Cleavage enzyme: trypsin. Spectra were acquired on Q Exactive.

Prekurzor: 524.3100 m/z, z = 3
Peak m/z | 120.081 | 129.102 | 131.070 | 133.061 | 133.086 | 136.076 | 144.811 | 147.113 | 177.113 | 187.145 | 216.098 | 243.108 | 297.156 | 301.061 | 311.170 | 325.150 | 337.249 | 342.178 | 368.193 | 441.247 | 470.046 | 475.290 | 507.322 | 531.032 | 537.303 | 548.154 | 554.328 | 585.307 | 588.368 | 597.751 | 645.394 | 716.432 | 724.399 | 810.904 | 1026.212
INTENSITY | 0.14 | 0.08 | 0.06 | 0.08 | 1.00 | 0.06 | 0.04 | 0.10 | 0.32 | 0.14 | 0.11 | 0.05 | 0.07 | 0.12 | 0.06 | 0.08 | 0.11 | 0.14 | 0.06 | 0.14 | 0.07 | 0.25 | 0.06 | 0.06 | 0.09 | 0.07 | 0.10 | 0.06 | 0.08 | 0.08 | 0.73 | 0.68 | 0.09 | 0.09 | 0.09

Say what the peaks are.
- y6, 645.394
- y4, 475.290
- b3, 342.178
- b4, 441.247
- y1, 147.113
- b5, 554.328
- b5-NH3, 537.303
- y5, 588.368
- y1-H2O, 129.102
- b3-NH3, 325.150
- b2, 243.108

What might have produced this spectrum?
{"QNVVLATISGLSQLK": "firm"}